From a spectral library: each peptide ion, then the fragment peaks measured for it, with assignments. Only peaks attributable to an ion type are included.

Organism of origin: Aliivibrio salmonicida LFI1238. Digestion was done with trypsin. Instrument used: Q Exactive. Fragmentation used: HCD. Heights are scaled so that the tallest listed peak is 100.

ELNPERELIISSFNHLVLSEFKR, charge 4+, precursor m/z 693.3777
200.139/21 <int. LN-CO>; 201.123/42 <int. IS>;
215.139/100 <a2>; 217.082/14 <int. SE>;
225.123/26 <b2-H2O>; 228.134/12 <int. LN>;
243.134/30 <b2>; 251.150/10 <int. HL>;
314.207/10 <int. IIS>; 339.166/40 <b3-H2O>;
357.176/11 <b3>; 425.706/10 <b7-H2O²⁺>;
450.282/23 <y3>; 512.246/16 <int. PERE>;
564.830/20 <y9²⁺>; 579.326/12 <y4>;
621.852/12 <y10²⁺>; 666.356/38 <y5>;
738.902/24 <y12²⁺>; 773.906/14 <y13-NH3²⁺>;
779.440/62 <y6>; 782.417/76 <y13²⁺>;
805.444/42 <y20³⁺>; 830.454/10 <y14-NH3²⁺>;
838.959/66 <y14²⁺>; 843.460/29 <y21³⁺>;
850.402/49 <b7-H2O>; 868.414/20 <b7>;
878.509/99 <y7>; 895.503/15 <y15²⁺>;
896.006/19 <y15²⁺ iso1>; 963.489/48 <b8-H2O>;
981.501/37 <b8>; 991.593/56 <y8>;
1076.573/36 <b9-H2O>; 1094.585/21 <b9>;
1128.655/16 <y9>; 1242.695/10 <y10>
ID confidence: 99%

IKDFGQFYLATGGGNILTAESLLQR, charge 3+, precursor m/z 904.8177
197.129/4 <int. LT-H2O>; 201.087/8 <int. AE>;
215.139/5 <int. LT>; 229.093/5 <int. GGN>;
242.186/4 <b2>; 283.144/6 <int. FY-CO>;
286.115/9 <int. GGGN>; 286.151/6 <y2-NH3>;
303.178/12 <y2>; 311.139/7 <int. FY>;
333.156/5 <int. FGQ>; 357.213/4 <b3>;
416.261/15 <y3>; 448.183/4 <int. DFGQ>;
500.247/6 <b8²⁺>; 529.346/9 <y4>;
616.378/34 <y5>; 689.363/6 <b6>;
745.420/30 <y6>; 785.388/7 <b15²⁺>;
816.457/50 <y7>; 836.432/7 <b7>;
841.930/5 <b16²⁺>; 899.496/6 <y8-H2O>;
917.505/100 <y8>; 999.491/11 <b8>;
1012.580/7 <y9-H2O>; 1030.589/93 <y9>;
1112.578/10 <b9>; 1143.674/10 <y10>;
1183.616/11 <b10>; 1257.717/4 <y11>;
1284.664/5 <b11>; 1314.743/4 <y12>;
1371.766/5 <y13>; 1428.781/8 <y14>;
1529.828/5 <y15>; 1569.773/7 <b15>
ID confidence: 99%

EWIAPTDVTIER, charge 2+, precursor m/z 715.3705
102.055/6 <a1>; 141.102/4 <int. AP-CO>;
157.133/4 <int. IA-CO>; 158.092/2 <y1-NH3>;
159.091/8 <immonium W>; 169.097/3 <int. AP>;
171.113/6 <int. PT-CO>; 173.128/2 <int. VT-CO>;
175.119/24 <y1>; 185.128/3 <int. IA>;
199.108/7 <int. PT>; 201.123/3 <int. VT>;
215.139/2 <int. TI>; 272.175/5 <int. WI-CO>;
287.134/2 <y2-NH3>; 288.134/55 <a2>;
296.124/2 <int. PTD-H2O>; 298.118/53 <b2-H2O>;
300.171/3 <int. WI>; 304.161/4 <y2>;
314.134/8 <int. PTD>; 316.129/81 <b2>;
411.202/27 <b3-H2O>; 413.203/4 <int. PTDV>;
417.244/2 <y3>; 429.213/15 <b3>;
465.748/22 <y8²⁺>; 500.250/2 <b4>;
501.265/3 <y9²⁺>; 518.293/10 <y4>;
617.361/27 <y5>; 732.388/10 <y6>;
833.435/12 <y7>; 912.477/3 <y8-H2O>;
913.466/3 <y8-NH3>; 930.488/100 <y8>;
1001.525/44 <y9>; 1114.609/20 <y10>
ID confidence: 99%